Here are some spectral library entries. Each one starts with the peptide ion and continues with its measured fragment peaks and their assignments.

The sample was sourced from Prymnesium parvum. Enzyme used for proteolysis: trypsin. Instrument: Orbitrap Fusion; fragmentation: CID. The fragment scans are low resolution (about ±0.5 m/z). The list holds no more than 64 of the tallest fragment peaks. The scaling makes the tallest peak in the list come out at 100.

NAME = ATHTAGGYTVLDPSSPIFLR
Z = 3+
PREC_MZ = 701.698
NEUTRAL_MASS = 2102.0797
m/e|relative abundance|annotation
288.3|3|y2
357.8|5|
421.9|4|
429.4|3|
430.8|2|
435.4|4|y3
449.8|3|
457.3|3|
458.8|56|y8²⁺
459.3|11|
466.3|5|
471.4|22|b10-H2O²⁺
480.4|23|b10²⁺
507.3|2|
514.3|2|
516.4|12|y9²⁺
523.0|7|
527.8|12|b11-H2O²⁺
528.5|4|
536.9|27|b11²⁺
572.8|7|y10²⁺
573.4|3|
585.3|8|
585.9|2|
594.4|100|b12²⁺
642.9|3|b13²⁺
645.4|15|y5
646.4|3|y5 isotope
669.2|2|
686.4|4|b14²⁺
686.9|2|
689.7|3|
692.8|8|
720.9|3|
729.9|6|b15²⁺
732.5|10|y6
734.4|3|
759.4|5|b8
819.5|8|y7
834.9|3|b17²⁺
842.4|5|b9-H2O
849.5|3|
860.4|7|b9
887.5|3|
888.6|6|
889.5|3|
898.6|3|y8-H2O
908.6|3|b18²⁺
916.5|82|y8
917.5|20|y8 isotope
941.5|4|b10-H2O
959.5|18|b10
960.5|5|b10 isotope
965.0|4|b19²⁺
965.6|2|
1031.6|44|y9
1032.6|11|y9 isotope
1035.5|4|
1072.6|8|b11
1073.5|3|b11 isotope
1144.7|10|y10
1145.7|3|y10 isotope
1187.6|24|b12
1188.6|9|b12 isotope
Certainty: near certain, 99%

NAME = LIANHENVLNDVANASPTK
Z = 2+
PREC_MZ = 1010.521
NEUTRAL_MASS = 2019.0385
m/e|relative abundance|annotation
345.2|26|y3
432.5|17|
521.4|14|a5
549.4|31|b5
565.3|22|y11²⁺
566.4|22|
600.2|19|
617.1|19|
617.5|25|b11²⁺ or y6
678.2|37|
688.3|37|y7
757.5|30|
758.5|23|
775.3|15|b7-NH3
787.4|70|y8
788.3|21|y8 isotope
802.9|14|
805.0|17|y15²⁺
805.5|16|
862.0|28|y16²⁺
862.4|19|
874.4|14|b8-NH3
891.5|100|b8
892.5|14|b8 isotope
897.4|48|y17²⁺
897.9|20|
905.3|13|
945.5|14|
951.7|13|
992.5|28|
993.3|44|
993.7|31|
998.3|14|
999.2|17|
1001.5|36|
1002.0|95|precursor-H2O²⁺
1002.4|73|precursor-NH3²⁺
1016.4|22|y10
1017.6|15|y10 isotope
1118.5|22|b10
1129.3|23|
1129.7|61|y11
1130.6|19|y11 isotope
1137.3|15|
1228.8|14|y12
1233.7|48|b11
1234.7|18|b11 isotope
1332.7|35|b12
1333.7|16|b12 isotope
1342.8|62|y13
1343.8|36|y13 isotope
1403.7|42|b13
1404.8|18|b13 isotope
1471.7|55|y14
1472.7|23|y14 isotope
1517.9|15|b14
1519.7|14|
1588.9|15|b15
1589.8|37|
1604.9|13|
1657.9|16|b16-H2O
1659.0|24|
1675.7|14|b16
1677.1|17|
Certainty: near certain, 99%

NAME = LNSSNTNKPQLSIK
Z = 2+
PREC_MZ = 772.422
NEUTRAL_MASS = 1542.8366
m/e|relative abundance|annotation
226.2|3|
228.1|5|b2
260.2|4|y2
347.2|14|y3
359.2|11|
460.3|10|y4
468.3|4|
485.2|4|
498.1|4|
516.3|4|b5
528.3|3|
554.4|4|
570.3|3|
581.3|4|
582.1|4|
588.3|4|y5
598.3|5|
600.3|3|b6-NH3
615.4|10|y11²⁺
616.5|3|
632.4|3|
633.8|5|
634.3|4|
641.3|5|
649.8|7|
650.5|6|
658.3|3|
658.9|26|y12²⁺
667.5|7|y6-H2O
685.5|100|y6
697.2|4|
712.4|4|
714.3|5|b7-NH3
715.9|12|y13²⁺
721.4|6|
730.4|4|
731.3|6|b7
737.4|8|
738.4|3|
745.8|3|
746.3|3|
748.5|3|
754.4|37|
754.9|6|
755.5|91|
762.8|6|
763.4|23|
763.9|46|precursor-H2O²⁺
813.6|17|y7
824.5|3|
825.5|5|
841.4|4|b8-H2O
842.4|6|b8-NH3
859.4|15|b8
927.5|18|y8
1028.7|16|y9
1084.6|9|b10
1142.7|11|y10
1197.7|13|b11
1284.7|6|b12
1299.7|5|y12-NH3
1316.7|12|y12
1379.8|4|b13-H2O
1397.7|17|b13
Certainty: near certain, 99%